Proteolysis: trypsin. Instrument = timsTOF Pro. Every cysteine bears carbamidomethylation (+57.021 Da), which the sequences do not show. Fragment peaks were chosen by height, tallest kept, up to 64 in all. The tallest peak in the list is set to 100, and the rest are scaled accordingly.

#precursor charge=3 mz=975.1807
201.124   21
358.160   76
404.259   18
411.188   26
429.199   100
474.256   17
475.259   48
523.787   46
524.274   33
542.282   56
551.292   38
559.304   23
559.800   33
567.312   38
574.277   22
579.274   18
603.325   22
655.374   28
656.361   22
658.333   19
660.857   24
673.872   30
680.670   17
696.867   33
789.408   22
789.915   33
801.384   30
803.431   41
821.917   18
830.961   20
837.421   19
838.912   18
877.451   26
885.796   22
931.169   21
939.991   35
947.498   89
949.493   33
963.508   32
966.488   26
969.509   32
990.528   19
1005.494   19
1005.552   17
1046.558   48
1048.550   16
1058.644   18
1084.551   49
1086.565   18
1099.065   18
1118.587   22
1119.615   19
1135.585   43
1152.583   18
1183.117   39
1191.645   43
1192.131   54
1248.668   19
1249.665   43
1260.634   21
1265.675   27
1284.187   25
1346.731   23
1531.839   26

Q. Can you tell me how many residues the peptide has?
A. Residue count: 27.

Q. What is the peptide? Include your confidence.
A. DLEALLTDKSFIGQQFAVGSHVYSVAK
Confidence: near certain

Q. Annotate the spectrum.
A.
567.312 y5
803.431 y7
947.498 y9
474.256 y9++
1046.558 y10
523.787 y10++
559.304 y11++
696.867 y13++
789.408 y15++
1084.551 y20++
1191.645 y22++
358.160 b3
429.199 b4
542.282 b5
655.374 b6
1086.565 b10
1346.731 b12
673.872 b12++
1260.634 b23++
837.421 y16-NH3++
1183.117 y22-NH3++
411.188 b4-H2O
524.274 b5-H2O
821.917 b15-NH3++
201.124 a2
969.509 parent-NH3+++
789.915 y15++ isotope

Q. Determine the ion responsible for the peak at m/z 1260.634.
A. Identity of m/z 1260.634: b23++ - the first 23 residues (DLEALLTDKSFIGQQFAVGSHVY), charge 2+.